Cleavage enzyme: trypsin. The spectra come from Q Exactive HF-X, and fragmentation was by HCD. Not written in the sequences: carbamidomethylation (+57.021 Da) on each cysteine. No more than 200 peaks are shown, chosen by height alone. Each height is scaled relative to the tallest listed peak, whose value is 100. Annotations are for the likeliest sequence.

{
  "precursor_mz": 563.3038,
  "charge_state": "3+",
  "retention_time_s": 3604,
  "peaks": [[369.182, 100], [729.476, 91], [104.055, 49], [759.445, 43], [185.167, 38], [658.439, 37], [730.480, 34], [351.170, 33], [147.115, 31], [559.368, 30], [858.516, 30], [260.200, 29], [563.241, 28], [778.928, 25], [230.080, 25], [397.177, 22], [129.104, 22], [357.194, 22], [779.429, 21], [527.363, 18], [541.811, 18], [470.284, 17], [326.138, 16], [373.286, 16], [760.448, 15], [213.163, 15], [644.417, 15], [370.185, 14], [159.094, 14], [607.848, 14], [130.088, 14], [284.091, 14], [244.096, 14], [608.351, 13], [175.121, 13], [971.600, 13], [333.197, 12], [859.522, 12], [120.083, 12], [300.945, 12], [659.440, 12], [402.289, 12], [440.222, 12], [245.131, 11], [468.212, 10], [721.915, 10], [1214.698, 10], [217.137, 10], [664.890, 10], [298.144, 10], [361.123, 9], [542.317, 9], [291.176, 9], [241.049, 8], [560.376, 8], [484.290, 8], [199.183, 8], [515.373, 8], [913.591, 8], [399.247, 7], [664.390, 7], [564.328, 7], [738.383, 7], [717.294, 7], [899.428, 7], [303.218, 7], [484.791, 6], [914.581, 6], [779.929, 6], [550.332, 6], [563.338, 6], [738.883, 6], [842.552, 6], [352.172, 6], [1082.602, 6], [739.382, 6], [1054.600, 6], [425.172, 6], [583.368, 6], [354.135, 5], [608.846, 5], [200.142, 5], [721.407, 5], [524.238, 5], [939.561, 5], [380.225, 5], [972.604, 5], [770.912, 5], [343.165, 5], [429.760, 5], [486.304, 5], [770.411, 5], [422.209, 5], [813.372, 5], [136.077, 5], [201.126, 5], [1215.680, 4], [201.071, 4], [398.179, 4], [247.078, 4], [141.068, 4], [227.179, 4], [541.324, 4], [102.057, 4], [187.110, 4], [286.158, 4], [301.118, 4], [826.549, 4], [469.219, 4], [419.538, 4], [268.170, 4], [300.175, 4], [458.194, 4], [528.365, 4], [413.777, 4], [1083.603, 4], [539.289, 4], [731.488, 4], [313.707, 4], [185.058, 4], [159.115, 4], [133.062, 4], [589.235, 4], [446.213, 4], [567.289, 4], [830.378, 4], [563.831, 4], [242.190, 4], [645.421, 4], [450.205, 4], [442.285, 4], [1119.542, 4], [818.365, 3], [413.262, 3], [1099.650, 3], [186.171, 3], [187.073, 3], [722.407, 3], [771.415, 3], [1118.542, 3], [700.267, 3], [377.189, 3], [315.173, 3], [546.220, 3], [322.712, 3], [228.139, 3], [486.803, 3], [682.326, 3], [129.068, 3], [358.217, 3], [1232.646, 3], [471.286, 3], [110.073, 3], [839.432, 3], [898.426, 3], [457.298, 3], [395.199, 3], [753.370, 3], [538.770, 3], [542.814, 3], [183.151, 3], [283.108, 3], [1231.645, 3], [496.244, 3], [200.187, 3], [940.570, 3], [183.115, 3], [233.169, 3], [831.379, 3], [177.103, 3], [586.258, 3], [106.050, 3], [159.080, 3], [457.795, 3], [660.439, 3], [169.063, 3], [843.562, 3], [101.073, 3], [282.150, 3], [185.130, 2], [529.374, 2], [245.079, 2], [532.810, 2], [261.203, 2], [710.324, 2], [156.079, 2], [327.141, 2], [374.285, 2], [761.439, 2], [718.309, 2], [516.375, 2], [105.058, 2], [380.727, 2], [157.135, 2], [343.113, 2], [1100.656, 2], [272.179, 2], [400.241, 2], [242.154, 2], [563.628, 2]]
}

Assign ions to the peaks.
175.121 -> y1 +R | 303.218 -> y2 +K | 402.289 -> y3 +V | 515.373 -> y4 +I | 644.417 -> y5 +E | 322.712 -> y5++ | 759.445 -> y6 +D | 380.225 -> y6++ | 858.516 -> y7 +V | 429.760 -> y7++ | 971.600 -> y8 +L | 486.304 -> y8++ | 550.332 -> y9++ +Q | 1214.698 -> y10 +D | 607.848 -> y10++ | 664.390 -> y11++ +I | 721.407 -> y12++ +N | 778.928 -> y13++ +N[Deamidated] | 247.078 -> b2 +MN[Deamidated] | 361.123 -> b3 +N | 589.235 -> b5 +ID | 717.294 -> b6 +Q | 830.378 -> b7 +L | 313.707 -> y5-H2O++ | 541.324 -> y9-H2O++ | 770.411 -> y13-NH3++ | 343.113 -> b3-H2O | 700.267 -> b6-NH3 | 343.165 -> internal-N[Deamidated]NI | 458.194 -> internal-N[Deamidated]NID | 101.073 -> immonium Q | 102.057 -> immonium E | 104.055 -> immonium M | 105.058 -> immonium M M+1 | 380.727 -> y6++ M+1 | 486.803 -> y8++ M+1 | 516.375 -> y4 M+1 | 608.351 -> y10++ M+1 | 645.421 -> y5 M+1 | 664.890 -> y11++ M+1 | 760.448 -> y6 M+1 | 770.912 -> y13-NH3++ M+1 | 771.415 -> y13-NH3++ M+2 | 779.429 -> y13++ M+1 | 779.929 -> y13++ M+2 | 831.379 -> b7 M+1 | 859.522 -> y7 M+1 | 972.604 -> y8 M+1

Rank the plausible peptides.
  MN[Deamidated]NIDQLVDEIVKR [95%]

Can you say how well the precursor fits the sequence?
The computed m/z is 563.2943; the error is therefore +16.9 ppm.